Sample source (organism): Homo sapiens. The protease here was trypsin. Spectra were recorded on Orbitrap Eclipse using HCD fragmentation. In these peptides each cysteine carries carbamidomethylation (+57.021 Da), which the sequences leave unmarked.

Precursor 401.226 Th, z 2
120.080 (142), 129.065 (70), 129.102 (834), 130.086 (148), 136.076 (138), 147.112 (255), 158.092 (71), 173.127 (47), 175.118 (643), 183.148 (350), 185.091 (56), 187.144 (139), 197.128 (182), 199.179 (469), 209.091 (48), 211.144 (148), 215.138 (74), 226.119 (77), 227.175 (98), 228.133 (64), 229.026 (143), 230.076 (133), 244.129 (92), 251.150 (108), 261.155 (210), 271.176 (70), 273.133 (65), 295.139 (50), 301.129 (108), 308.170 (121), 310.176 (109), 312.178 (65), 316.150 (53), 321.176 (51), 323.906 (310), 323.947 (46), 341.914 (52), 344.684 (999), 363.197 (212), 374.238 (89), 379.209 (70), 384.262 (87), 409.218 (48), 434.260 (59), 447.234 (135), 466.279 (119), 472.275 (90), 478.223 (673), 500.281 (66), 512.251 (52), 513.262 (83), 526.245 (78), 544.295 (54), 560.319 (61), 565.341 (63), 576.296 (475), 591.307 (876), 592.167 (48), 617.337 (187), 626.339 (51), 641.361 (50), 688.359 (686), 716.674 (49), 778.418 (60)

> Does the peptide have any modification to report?
No reportable modification.

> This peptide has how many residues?
Length: 7 residues.

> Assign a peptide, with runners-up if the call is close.
IPLDTSR - 0.99

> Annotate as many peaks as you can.
y(6)^2+ = 344.684 | y(5) = 591.307 | y(6) = 688.359 | y(4) = 478.223 | y(1) = 175.118 | a(2) = 183.148 | y(3) = 363.197 | b(2) = 211.144 | y(1)-NH3 = 158.092
Further peaks fit a co-eluting peptide: LKDNLGIHYK/3 at m/z 400.90, with y(1) = 147.112 | y(2) = 310.176 | y(3) = 447.234 | y(4) = 560.319 | y(5) = 617.337 | b(6) = 641.361